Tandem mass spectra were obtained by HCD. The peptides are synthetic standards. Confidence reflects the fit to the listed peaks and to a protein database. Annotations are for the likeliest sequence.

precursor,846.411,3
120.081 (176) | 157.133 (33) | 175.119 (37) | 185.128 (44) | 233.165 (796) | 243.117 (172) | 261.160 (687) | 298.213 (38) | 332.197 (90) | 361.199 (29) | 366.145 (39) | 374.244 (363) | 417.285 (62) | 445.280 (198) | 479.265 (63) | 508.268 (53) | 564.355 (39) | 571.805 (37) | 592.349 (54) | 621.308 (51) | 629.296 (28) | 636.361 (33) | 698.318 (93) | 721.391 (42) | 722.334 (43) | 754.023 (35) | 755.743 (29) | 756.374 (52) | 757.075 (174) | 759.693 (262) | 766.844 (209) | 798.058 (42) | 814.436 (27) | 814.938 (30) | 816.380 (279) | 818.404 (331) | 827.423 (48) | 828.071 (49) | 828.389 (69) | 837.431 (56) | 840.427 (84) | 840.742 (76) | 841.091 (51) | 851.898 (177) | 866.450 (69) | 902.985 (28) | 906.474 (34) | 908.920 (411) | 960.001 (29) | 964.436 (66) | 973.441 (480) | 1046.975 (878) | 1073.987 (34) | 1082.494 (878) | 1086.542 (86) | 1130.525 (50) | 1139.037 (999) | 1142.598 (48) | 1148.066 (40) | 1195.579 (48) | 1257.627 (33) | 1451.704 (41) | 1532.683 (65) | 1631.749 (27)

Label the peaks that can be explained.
{"175.119": "y1", "361.199": "y2", "508.268": "y3", "636.361": "y4", "866.450": "y6", "1142.598": "y8", "571.805": "y8(2+)", "1257.627": "y9", "1532.683": "y11", "766.844": "y11(2+)", "1631.749": "y12", "816.380": "y12(2+)", "851.898": "y13(2+)", "908.920": "y14(2+)", "973.441": "y15(2+)", "1046.975": "y16(2+)", "1082.494": "y17(2+)", "1139.037": "y18(2+)", "759.693": "y18(3+)", "1195.579": "y19(2+)", "261.160": "b2", "374.244": "b3", "445.280": "b4", "592.349": "b5", "721.391": "b6", "906.474": "b8", "964.436": "y15-H2O(2+)", "1073.987": "y17-NH3(2+)", "1130.525": "y18-NH3(2+)", "818.404": "b7-NH3", "233.165": "a2", "417.285": "a4", "564.355": "a5", "840.742": "parent-NH3(3+)", "157.133": "LA-CO internal", "185.128": "LA internal", "298.213": "ILA internal", "332.197": "LAF internal", "120.081": "imm. F"}

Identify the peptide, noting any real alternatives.
FILAFENAVC(+57.02)DDYITEKFWR
Certainty: 0.99